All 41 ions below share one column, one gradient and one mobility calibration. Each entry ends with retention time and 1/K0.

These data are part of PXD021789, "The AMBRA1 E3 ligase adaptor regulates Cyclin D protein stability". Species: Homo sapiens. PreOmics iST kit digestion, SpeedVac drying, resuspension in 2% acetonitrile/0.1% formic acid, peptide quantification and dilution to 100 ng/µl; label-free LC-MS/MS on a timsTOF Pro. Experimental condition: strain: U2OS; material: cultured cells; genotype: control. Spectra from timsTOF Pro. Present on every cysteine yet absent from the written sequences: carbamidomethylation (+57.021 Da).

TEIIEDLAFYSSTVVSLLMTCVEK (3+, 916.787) RT 47.1 min; 1/K0 = 1.148
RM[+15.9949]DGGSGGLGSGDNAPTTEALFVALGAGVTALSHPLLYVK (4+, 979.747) RT 42.5 min; 1/K0 = 1.177
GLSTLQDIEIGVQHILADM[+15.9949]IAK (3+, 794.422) RT 40.1 min; 1/K0 = 0.952
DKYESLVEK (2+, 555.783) RT 9.3 min; 1/K0 = 0.903
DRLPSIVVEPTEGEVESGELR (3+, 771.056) RT 22.6 min; 1/K0 = 0.921
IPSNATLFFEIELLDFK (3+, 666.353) RT 40.2 min; 1/K0 = 0.901
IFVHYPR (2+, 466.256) RT 12.0 min; 1/K0 = 0.859
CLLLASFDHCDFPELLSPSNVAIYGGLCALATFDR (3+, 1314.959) RT 43.2 min; 1/K0 = 1.201
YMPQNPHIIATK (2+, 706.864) RT 12.9 min; 1/K0 = 0.996
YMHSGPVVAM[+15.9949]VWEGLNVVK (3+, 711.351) RT 27.2 min; 1/K0 = 0.925
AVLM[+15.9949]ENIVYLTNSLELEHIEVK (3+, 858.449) RT 32.6 min; 1/K0 = 1.093
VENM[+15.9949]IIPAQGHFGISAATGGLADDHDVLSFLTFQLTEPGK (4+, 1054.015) RT 37.1 min; 1/K0 = 1.047
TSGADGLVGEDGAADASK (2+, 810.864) RT 11.1 min; 1/K0 = 1.026
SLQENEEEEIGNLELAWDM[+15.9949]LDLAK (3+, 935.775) RT 36.7 min; 1/K0 = 1.131
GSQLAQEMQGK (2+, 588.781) RT 6.2 min; 1/K0 = 0.897
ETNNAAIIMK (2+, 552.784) RT 11.1 min; 1/K0 = 0.910
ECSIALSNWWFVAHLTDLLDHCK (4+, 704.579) RT 39.4 min; 1/K0 = 0.957
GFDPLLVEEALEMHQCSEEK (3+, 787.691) RT 30.0 min; 1/K0 = 0.991
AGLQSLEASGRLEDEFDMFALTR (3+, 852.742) RT 32.1 min; 1/K0 = 0.992
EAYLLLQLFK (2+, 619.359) RT 34.5 min; 1/K0 = 0.944
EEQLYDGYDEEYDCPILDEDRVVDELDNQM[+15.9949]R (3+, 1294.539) RT 28.3 min; 1/K0 = 1.144
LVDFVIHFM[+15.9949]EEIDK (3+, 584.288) RT 28.4 min; 1/K0 = 0.865
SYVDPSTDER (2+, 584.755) RT 7.1 min; 1/K0 = 0.917
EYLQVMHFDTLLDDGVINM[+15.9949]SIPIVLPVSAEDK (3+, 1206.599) RT 38.9 min; 1/K0 = 1.166
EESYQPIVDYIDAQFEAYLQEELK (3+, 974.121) RT 44.3 min; 1/K0 = 1.077
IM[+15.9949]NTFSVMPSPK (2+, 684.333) RT 18.4 min; 1/K0 = 1.005
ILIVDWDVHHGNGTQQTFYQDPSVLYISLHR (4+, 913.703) RT 29.8 min; 1/K0 = 1.074
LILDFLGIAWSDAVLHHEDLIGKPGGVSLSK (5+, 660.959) RT 39.0 min; 1/K0 = 0.953
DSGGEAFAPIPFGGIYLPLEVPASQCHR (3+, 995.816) RT 36.6 min; 1/K0 = 1.036
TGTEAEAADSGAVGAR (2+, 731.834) RT 10.8 min; 1/K0 = 1.004
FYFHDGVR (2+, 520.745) RT 12.8 min; 1/K0 = 0.875
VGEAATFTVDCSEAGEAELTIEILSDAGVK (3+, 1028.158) RT 38.5 min; 1/K0 = 1.209
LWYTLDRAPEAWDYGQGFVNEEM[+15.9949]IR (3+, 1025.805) RT 29.7 min; 1/K0 = 1.047
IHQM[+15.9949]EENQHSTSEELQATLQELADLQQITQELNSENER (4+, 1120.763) RT 36.8 min; 1/K0 = 0.998
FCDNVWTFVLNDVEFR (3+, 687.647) RT 38.2 min; 1/K0 = 0.950
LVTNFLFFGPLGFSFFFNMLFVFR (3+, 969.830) RT 46.8 min; 1/K0 = 1.150
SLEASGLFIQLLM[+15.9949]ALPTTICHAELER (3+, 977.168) RT 44.9 min; 1/K0 = 1.179
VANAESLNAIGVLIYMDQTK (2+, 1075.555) RT 33.9 min; 1/K0 = 1.237
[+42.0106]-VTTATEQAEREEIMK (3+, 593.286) RT 16.7 min; 1/K0 = 0.884
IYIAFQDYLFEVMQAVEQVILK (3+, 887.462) RT 47.2 min; 1/K0 = 1.105
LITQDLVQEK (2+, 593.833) RT 16.1 min; 1/K0 = 0.956